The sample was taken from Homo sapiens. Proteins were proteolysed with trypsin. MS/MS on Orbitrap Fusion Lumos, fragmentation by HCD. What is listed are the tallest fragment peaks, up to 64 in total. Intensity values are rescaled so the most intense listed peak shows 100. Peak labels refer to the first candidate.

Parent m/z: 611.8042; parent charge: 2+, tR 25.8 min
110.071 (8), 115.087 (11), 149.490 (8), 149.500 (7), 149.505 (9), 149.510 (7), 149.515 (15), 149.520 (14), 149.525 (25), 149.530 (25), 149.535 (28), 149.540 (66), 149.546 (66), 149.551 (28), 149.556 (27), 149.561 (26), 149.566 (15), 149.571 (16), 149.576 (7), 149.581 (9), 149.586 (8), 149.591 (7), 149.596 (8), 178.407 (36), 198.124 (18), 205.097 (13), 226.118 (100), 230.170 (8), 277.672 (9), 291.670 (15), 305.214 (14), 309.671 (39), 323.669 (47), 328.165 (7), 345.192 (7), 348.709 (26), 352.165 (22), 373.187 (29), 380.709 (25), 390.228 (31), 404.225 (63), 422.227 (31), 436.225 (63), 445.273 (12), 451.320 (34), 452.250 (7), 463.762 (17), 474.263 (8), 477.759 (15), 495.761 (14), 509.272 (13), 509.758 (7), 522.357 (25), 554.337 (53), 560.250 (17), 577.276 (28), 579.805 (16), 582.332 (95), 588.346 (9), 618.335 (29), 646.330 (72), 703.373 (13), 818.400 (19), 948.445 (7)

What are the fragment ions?
mz,ion
205.10,y1 +W
352.17,y2 +F
577.28,y4 +PQ
452.25,b1 +(tmtpro)-M(ox)
509.27,b2 +G
646.33,b3 +H
436.23,b5++ +PQ
509.76,b6++ +F
560.25,y4-NH3
445.27,b2-CH4SO
582.33,b3-CH4SO
618.34,a3
579.81,parent-CH4SO++
110.07,imm(H)
305.21,tag ion

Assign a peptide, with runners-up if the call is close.
(tmtpro)-M(ox)GHPQFW
Reliability: 98%

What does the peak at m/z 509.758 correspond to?
The ion at m/z 509.758 is b6++, corresponding to the first 6 residues (MGHPQF), charge 2+.

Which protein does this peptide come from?
D-glutamate cyclase, mitochondrial (DGLUCY, Q7Z3D6), residues 87 to 93.

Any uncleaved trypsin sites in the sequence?
Count: 0.

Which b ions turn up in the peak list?
b1, b2, b3, b5 and b6.